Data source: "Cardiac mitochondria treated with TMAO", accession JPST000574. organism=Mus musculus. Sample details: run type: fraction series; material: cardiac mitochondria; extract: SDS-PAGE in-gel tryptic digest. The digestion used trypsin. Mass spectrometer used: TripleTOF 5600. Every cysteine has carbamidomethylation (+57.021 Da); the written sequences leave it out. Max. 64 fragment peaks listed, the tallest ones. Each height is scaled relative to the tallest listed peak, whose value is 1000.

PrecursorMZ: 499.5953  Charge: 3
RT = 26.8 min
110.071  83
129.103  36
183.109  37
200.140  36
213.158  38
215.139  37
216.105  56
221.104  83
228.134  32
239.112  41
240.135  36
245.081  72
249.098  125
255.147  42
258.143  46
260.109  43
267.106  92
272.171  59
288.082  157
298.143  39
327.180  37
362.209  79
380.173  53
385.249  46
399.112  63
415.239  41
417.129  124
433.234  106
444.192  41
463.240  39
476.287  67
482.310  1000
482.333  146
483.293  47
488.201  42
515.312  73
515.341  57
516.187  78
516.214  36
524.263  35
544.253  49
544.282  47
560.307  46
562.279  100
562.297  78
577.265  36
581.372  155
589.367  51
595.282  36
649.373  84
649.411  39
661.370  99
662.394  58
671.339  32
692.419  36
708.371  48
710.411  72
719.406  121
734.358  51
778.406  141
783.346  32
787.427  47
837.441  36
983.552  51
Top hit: NIEHTLQVEASQK (confidence 0.99)
Intensity explained: 18%; Backbone bonds with an ion: 6 of 12; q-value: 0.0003; From protein: Serine hydrolase-like protein (Serhl, Q9EPB5); Order not shown by the fragments: N1-I2, E3-T5, Q7-V8, S11-K13
Peak assignments: 362.209 -> y3, 433.234 -> y4, 562.279 -> y5, 228.134 -> b2, 595.282 -> b5, 298.143 -> b5(2+), 708.371 -> b6, 129.103 -> y1-H2O, 258.143 -> y2-NH3, 544.282 -> y5-H2O, 562.297 -> y10-NH3(2+), 239.112 -> b4-NH3(2+), 577.265 -> b5-H2O, 524.263 -> b9-NH3(2+), 200.140 -> a2, 110.071 -> imm. H